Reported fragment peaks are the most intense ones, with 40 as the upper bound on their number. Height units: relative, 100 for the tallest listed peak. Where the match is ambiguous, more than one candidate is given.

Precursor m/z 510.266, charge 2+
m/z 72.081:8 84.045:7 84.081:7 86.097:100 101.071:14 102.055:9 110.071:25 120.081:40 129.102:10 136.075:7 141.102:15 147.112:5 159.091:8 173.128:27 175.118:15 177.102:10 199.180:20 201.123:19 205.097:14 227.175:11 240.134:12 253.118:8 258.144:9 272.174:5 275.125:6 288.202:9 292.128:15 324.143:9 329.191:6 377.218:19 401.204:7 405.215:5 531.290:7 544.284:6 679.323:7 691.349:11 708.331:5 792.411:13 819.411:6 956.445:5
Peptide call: SLQFTNPGR (prob. 0.99)
Formula: C44H70N14O14; Cleavages seen: 4 of 8; Organism: Homo sapiens
Annotated peaks: {"86.097": "imm(L/I)", "120.081": "imm(F)", "173.128": "a2", "201.123": "b2", "175.118": "y1", "101.071": "imm(Q)", "691.349": "b6", "84.045": "imm(Q-17)", "401.204": "y7-18^2", "544.284": "y5", "819.411": "y7", "329.191": "y3"}

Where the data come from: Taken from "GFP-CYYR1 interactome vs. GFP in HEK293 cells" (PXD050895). Source species: Homo sapiens. Experimental condition: strain: HEK293; material: cell lysate; extract: GFP-Trap affinity pull-down. The peptides result from digestion with trypsin. Run on Q Exactive HF-X, fragmented with HCD.